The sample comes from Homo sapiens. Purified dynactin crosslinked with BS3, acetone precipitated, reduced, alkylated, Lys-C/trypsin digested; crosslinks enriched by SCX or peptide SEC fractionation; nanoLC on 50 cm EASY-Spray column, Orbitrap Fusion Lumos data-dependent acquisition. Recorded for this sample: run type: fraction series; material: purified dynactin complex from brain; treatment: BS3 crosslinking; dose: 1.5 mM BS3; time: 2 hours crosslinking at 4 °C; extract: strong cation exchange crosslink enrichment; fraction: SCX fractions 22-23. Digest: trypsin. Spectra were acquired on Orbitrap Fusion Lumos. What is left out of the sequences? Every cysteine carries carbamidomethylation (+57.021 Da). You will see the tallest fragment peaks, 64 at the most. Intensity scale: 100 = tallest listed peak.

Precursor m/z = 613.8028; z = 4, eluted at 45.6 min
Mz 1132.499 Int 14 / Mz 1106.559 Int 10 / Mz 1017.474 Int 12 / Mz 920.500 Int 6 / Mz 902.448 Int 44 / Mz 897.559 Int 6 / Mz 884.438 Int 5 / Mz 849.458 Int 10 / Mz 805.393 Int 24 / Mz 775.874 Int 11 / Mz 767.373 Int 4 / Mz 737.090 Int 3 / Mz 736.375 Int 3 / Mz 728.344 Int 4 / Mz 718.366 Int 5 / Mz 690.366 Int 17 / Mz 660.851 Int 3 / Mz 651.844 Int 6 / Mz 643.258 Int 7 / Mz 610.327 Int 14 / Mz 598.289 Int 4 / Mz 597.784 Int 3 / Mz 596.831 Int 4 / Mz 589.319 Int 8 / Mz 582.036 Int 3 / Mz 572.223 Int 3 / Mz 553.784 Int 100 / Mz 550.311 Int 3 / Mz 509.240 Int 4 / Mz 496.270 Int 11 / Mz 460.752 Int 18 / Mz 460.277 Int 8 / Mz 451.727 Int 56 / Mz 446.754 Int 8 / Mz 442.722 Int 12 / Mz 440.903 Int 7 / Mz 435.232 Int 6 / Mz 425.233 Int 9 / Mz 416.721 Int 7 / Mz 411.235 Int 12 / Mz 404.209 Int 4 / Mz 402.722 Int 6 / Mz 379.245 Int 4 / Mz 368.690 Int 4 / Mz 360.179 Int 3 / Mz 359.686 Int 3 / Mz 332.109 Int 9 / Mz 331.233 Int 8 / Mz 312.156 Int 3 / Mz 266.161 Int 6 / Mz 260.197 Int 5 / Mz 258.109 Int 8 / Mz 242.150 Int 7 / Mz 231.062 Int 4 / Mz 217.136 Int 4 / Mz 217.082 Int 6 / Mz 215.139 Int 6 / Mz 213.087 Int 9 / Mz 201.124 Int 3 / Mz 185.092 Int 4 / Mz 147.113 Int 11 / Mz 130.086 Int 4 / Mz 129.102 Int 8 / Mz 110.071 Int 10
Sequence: HKIGNEGLAADLTDDPDTEEALK 99%
Modifications: none
Elemental formula: C103H166N28O41
Theoretical neutral mass: 2451.1765 Da
Error: +2.3 ppm
Share of listed intensity explained: 88%
Protein: Striatin-3 (STRN3, Q13033)
Protein's organism: Homo sapiens
Order not fixed by the main ion series: H1-K2, G4-N5, E6-G7
Ion assignments: 110.071 -> imm H, 129.102 -> y(1)-H2O, 130.086 -> y(1)-NH3, 147.113 -> y(1), 185.092 -> internal-DP-CO, 213.087 -> internal-DP, 215.139 -> internal-LT, 217.082 -> internal-TD, 231.062 -> internal-DD, 242.150 -> internal-GLA, 258.109 -> internal-AAD, 260.197 -> y(2), 266.161 -> b(2), 331.233 -> y(3), 332.109 -> internal-TDD, 359.686 -> b(7)-H2O²⁺, 360.179 -> b(7)-NH3²⁺, 368.690 -> b(7)²⁺, 379.245 -> b(3), 416.721 -> b(8)-NH3²⁺, 425.233 -> b(8)²⁺, 440.903 -> b(13)³⁺, 442.722 -> y(8)-H2O²⁺, 451.727 -> y(8)²⁺, 460.277 -> y(4), 460.752 -> b(9)²⁺, 496.270 -> b(10)²⁺, 509.240 -> y(9)²⁺, 550.311 -> b(5), 553.784 -> b(11)²⁺, 572.223 -> internal-PDTEE, 589.319 -> y(5), 610.327 -> b(12)²⁺, 643.258 -> internal-PDTEEA, 651.844 -> b(13)-H2O²⁺, 660.851 -> b(13)²⁺, 690.366 -> y(6), 718.366 -> b(14)²⁺, 736.375 -> b(7), 775.874 -> b(15)²⁺, 805.393 -> y(7), 849.458 -> b(8), 884.438 -> y(8)-H2O, 902.448 -> y(8), 920.500 -> b(9), 1017.474 -> y(9), 1106.559 -> b(11), 1132.499 -> y(10)